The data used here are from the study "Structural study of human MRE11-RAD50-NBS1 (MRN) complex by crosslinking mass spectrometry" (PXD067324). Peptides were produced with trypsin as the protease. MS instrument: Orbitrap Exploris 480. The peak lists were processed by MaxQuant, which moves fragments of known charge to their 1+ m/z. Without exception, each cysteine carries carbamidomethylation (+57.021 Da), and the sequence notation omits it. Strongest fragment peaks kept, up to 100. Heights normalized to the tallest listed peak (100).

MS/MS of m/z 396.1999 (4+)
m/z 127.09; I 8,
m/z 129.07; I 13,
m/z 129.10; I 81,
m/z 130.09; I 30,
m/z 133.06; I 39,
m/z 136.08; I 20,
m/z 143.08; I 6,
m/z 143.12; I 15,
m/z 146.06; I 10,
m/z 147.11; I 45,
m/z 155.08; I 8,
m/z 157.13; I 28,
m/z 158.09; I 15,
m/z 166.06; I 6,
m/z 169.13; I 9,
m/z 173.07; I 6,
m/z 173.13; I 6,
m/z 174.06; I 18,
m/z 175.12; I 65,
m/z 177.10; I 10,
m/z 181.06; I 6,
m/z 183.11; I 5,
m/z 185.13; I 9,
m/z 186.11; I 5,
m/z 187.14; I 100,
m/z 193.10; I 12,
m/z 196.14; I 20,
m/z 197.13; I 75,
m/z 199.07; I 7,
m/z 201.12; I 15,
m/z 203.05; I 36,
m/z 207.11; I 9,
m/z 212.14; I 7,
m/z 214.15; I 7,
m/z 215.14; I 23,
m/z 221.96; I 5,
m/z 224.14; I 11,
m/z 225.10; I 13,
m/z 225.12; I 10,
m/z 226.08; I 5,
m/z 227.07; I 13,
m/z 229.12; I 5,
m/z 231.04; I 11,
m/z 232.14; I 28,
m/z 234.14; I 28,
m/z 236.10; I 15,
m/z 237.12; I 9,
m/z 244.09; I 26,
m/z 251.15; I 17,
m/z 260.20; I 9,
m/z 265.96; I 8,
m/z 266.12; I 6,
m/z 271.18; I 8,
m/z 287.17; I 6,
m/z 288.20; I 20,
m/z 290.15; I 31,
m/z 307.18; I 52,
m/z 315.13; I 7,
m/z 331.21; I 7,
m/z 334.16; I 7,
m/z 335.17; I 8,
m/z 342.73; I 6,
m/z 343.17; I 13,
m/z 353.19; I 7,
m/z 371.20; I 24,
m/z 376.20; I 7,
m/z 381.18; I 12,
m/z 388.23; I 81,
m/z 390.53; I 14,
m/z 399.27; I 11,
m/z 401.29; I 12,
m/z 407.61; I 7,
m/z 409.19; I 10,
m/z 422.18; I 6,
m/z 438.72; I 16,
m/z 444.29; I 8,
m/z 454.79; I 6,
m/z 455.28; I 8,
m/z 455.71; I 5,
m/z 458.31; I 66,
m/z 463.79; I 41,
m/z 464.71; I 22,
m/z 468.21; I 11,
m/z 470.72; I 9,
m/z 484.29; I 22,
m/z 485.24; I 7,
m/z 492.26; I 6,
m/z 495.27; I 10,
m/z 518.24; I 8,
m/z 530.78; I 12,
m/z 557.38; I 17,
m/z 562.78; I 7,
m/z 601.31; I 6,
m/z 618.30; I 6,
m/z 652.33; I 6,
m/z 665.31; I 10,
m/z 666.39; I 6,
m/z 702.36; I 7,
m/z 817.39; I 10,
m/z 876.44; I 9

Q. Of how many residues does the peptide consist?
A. It contains 13 residues.

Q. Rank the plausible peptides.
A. TLDQAIM[+15.9949]KFHSM[+15.9949]K (confidence 99%)

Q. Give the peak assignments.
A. y1-H2O at 129.10, y1-NH3 at 130.09, y1 at 147.11, a2 at 187.14, b2-H2O at 197.13, b2 at 215.14, y3 at 381.18, y7-CH4SO 2+ at 438.72, y7 2+ at 470.72, y4 at 518.24, y9-CH4SO 2+ at 530.78, y9 2+ at 562.78, b10 2+ at 601.31, y10-NH3 2+ at 618.30, y5 at 665.31, y7-CH4SO at 876.44